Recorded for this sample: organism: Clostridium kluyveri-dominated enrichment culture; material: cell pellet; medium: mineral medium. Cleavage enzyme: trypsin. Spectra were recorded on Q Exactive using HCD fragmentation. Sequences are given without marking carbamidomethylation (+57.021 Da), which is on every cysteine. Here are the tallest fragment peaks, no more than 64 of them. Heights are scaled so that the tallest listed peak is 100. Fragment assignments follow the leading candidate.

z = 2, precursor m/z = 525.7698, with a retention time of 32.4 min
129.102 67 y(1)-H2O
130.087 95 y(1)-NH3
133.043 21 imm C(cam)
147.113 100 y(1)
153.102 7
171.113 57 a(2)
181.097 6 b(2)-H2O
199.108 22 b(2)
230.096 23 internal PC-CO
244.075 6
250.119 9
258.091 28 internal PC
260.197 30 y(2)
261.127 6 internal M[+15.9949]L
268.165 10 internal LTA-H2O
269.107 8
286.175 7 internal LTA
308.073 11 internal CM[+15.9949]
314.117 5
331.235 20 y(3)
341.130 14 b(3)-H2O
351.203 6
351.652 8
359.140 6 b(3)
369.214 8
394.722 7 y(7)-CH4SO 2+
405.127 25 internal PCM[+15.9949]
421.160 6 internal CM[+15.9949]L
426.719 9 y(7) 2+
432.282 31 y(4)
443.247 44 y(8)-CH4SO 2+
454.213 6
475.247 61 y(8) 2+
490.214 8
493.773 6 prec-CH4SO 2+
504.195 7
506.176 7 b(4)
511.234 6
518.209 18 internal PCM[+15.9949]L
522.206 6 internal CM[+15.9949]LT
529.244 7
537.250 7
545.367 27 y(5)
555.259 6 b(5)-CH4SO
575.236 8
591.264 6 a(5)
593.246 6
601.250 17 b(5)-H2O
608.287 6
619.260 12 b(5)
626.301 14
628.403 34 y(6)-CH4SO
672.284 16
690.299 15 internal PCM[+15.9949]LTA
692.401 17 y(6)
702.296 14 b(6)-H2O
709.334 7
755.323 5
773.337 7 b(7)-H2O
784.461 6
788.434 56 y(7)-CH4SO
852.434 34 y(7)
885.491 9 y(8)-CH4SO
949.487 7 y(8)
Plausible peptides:
  TPCM[+15.9949]LTAIK (99%)
Elemental formula: C44H79N11O14S2
Monoisotopic mass: 1049.5249 Da
Mass error: +0.1 ppm